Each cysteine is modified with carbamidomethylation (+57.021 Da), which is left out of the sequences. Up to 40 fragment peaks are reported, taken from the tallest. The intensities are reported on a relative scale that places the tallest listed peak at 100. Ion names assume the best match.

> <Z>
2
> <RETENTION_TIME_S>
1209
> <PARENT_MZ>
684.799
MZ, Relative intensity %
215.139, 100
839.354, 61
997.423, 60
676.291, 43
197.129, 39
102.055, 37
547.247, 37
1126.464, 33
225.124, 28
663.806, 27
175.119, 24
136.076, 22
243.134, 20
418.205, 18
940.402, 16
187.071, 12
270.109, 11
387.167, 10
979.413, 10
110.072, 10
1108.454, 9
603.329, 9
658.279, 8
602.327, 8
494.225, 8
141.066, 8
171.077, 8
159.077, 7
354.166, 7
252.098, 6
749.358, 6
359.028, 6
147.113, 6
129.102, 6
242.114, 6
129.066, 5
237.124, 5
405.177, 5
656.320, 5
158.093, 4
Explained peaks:
a1	102.055
Imm-Y	136.076
int GT-H2O	141.066
y1-NH3	158.093
int GT	159.077
y1	175.119
int EG	187.071
a2	215.139
b2-H2O	225.124
b2	243.134
b3-H2O	354.166
y3	418.205
y4	547.247
y5-H2O	658.279
y5	676.291
y6	839.354
y7	940.402
y8-H2O	979.413
y8	997.423
y9-H2O	1108.454
y9	1126.464
Ranked matches: {"ELEGTYEENER": 0.99}
Molecular formula: C56H85N15O25
Share of listed intensity explained: 75%
Source protein: Laminin subunit beta-2 (LAMB2, P55268)
Location: 1754-1764
Species: Homo sapiens
Observed mass: 1367.583 Da
Order not shown by the fragments: E1-L2, N9-E10

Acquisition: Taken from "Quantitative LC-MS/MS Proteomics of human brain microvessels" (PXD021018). Species of origin: Homo sapiens. Conditions of this sample: material: brain microvessels; extract: tryptic peptides (FASP). Proteins were proteolysed with trypsin. MS2 spectra: HCD, acquired on Q Exactive HF.